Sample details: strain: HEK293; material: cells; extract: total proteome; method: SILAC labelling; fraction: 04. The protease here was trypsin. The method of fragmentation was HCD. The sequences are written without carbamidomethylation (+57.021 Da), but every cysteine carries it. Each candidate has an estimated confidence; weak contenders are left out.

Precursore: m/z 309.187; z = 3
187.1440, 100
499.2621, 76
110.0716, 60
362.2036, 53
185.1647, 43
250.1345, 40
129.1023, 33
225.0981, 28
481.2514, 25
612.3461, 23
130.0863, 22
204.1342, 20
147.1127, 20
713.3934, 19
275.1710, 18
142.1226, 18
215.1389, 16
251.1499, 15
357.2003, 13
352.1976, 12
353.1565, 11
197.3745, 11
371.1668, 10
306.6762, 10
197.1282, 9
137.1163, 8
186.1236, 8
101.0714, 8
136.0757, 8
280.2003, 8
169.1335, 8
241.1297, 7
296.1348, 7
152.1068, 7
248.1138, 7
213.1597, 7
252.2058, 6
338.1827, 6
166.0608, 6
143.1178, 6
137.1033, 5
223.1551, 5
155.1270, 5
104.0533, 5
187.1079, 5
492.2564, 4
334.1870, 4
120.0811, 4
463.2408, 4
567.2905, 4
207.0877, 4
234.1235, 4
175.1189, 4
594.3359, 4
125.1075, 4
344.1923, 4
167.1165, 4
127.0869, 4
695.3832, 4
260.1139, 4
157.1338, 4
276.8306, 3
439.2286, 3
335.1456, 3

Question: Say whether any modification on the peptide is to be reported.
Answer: No, nothing to report.

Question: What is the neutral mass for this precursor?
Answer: Neutral mass = 3 × (m/z − 1.00728) = 924.539 Da.

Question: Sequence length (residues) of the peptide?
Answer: Peptide length = 9 residues.

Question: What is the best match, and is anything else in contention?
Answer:
1) VLTIHSAGK: firm

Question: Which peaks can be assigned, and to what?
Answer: y1 at 147.1127, y2 at 204.1342, y3 at 275.1710, y4 at 362.2036, y5 at 499.2621, y5^2 at 250.1345, y6 at 612.3461, y6^2 at 306.6762, y7 at 713.3934, y7^2 at 357.2003, b2 at 213.1597, y1-H2O at 129.1023, y1-NH3 at 130.0863, y2-H2O at 186.1236, y2-NH3 at 187.1079, y4-H2O at 344.1923, y5-H2O at 481.2514, y5-H2O^2 at 241.1297, y6-H2O at 594.3359, y7-H2O at 695.3832, a2 at 185.1647, internal-LT-CO at 187.1440, internal-LT-H2O at 197.1282, internal-HS-H2O at 207.0877, internal-LT at 215.1389, internal-IH-CO at 223.1551, internal-HS at 225.0981, internal-IH at 251.1499, internal-HSA at 296.1348, internal-TIH-H2O at 334.1870, internal-IHS at 338.1827, internal-TIH at 352.1976, internal-HSAG at 353.1565, internal-TIHS at 439.2286, immonium H at 110.0716

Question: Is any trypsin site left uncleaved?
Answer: No, none.

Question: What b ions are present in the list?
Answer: b2.